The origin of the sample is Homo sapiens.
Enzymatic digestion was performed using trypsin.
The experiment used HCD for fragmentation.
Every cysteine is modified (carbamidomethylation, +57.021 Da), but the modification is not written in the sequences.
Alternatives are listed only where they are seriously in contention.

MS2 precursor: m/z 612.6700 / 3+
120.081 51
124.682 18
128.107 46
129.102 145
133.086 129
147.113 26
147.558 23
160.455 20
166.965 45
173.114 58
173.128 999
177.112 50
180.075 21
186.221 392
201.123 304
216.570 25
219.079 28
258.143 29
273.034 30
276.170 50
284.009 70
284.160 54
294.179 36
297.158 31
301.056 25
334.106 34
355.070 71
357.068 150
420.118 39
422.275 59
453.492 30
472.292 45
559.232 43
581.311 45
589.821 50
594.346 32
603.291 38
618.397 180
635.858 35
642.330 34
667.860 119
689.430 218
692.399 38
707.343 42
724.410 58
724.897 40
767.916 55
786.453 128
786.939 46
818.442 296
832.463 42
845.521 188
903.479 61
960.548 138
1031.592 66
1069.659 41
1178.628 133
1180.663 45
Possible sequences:
* TVTSLGVM[+15.9949]ADGVAPVFKK (0.98)
Modified residues: oxidation on M8; Molecular formula: C82H138N20O25S; Precursor mass error: +1.0 ppm; Cleavages seen: 12 of 17; Source protein: WW domain-binding protein 4 (WBP4, O75554); Position in protein: 341-358; Taxon: Homo sapiens; Order not fixed by the main ion series: T1-V2, G6-V7, G11-V12, P14-V15, F16-K17
Matched peaks: {"120.08": "Imm-F", "129.10": "y(1)-H2O", "147.11": "y(1)", "173.13": "a(2)", "201.12": "b(2)", "219.08": "int. M[+15.9949]A", "258.14": "int. SLG", "276.17": "int. FK", "284.16": "b(3)-H2O", "334.11": "int. M[+15.9949]AD", "422.28": "y(3)", "472.29": "int. PVFK", "581.31": "y(11)-NH3 2+", "589.82": "y(11) 2+", "618.40": "y(5)", "635.86": "y(13)-CH4SO 2+", "667.86": "y(13) 2+", "689.43": "y(6)", "692.40": "y(14)-CH4SO 2+", "724.41": "y(14) 2+", "767.92": "y(15) 2+", "818.44": "y(16) 2+", "845.52": "y(8)", "960.55": "y(9)", "1031.59": "y(10)", "1178.63": "y(11)"}